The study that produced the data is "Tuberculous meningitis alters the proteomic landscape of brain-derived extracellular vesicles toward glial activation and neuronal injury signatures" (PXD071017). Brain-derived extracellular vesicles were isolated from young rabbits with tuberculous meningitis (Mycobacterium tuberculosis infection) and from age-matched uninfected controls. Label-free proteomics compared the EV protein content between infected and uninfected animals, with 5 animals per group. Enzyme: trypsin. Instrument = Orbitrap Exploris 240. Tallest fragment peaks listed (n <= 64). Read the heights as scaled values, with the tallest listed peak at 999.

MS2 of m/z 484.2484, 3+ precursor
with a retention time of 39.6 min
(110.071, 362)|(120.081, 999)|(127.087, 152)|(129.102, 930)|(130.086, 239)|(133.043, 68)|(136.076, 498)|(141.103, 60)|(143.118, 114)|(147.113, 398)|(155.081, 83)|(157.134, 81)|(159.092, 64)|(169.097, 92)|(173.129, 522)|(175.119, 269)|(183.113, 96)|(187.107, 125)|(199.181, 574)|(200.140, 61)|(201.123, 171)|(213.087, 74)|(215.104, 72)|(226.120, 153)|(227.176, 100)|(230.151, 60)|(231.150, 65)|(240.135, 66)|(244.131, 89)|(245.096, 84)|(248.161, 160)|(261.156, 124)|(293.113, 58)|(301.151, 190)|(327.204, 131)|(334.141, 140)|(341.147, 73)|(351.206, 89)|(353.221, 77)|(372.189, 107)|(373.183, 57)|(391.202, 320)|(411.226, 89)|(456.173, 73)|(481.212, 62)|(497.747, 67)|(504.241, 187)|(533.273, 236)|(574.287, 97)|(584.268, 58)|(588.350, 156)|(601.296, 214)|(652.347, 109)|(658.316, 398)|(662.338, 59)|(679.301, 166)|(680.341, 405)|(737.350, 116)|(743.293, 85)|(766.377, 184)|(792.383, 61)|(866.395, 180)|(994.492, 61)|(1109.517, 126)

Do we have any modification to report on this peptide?
No modifications to list.

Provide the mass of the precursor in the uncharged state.
Neutral mass = 3 × (m/z − 1.00728) = 1449.723 Da.

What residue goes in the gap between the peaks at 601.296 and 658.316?
The spacing comes out at 57.020. That corresponds to glycine (G), residue mass 57.021.

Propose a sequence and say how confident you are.
KAFGEFLGPDQNK (firm)

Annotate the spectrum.
Imm-F 120.081
y1-H2O 129.102
b6 680.341
y1 147.113
y6 658.316
y1-NH3 130.086
b5 533.273
y5 601.296
y5++ 301.151
y4 504.241
int(FGE) 334.141
y2 261.156
a6 652.347
y3-NH3 372.189
b2-NH3 183.113
y2-NH3 244.131
int(PDQ) 341.147
int(FGEF) 481.212
b2 200.140
y5-NH3 584.268
Probably co-isolated: IIIDKEYYYTK/3 at m/z 483.59, with b2 227.176, y2 248.161, y3 411.226, y4 574.287, y5 737.350, y6 866.395, y7 994.492, y8 1109.517